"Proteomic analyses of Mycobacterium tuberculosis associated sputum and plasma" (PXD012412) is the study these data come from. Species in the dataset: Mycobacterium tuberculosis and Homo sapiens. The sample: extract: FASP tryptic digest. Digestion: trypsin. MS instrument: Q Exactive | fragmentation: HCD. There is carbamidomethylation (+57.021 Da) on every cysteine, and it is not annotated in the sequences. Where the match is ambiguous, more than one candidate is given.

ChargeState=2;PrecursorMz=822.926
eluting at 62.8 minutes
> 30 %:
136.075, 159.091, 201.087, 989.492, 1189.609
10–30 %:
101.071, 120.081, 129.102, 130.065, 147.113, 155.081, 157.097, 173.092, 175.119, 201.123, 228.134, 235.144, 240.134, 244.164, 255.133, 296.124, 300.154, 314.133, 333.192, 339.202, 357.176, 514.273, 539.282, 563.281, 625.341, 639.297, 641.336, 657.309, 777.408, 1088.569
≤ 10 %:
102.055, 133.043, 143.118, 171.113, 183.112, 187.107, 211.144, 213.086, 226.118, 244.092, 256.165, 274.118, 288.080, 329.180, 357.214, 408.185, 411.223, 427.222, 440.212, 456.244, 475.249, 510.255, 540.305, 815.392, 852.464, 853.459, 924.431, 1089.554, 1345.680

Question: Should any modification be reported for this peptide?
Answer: No.

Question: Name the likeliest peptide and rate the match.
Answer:
- AEVGVTVPDTITEWK (99%)

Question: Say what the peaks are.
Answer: y1 147.113; y2 333.192; y4 563.281; y6 777.408; y8 989.492; y9 1088.569; y10 1189.609; b2 201.087; b3 300.154; b4 357.176; b5 456.244; y1-H2O 129.102; b6-H2O 539.282; a2 173.092; a4 329.180; int. VG 157.097; int. VT-H2O 183.112; int. VT 201.123; int. PD 213.086; int. VGV 256.165; int. PDT-H2O 296.124; int. PDT 314.133; int. VGVT 357.214; int. PDTITE 657.309; immonium E 102.055; immonium W 159.091

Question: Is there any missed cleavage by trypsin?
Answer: No.

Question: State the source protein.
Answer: Pregnancy zone protein (PZP, P20742, Homo sapiens), residues 758 to 772; the same sequence is also encoded elsewhere (other genes: 1).

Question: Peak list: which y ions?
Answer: y1, y2, y4, y6, y8, y9 and y10.

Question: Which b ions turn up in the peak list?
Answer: b2, b3, b4 and b5.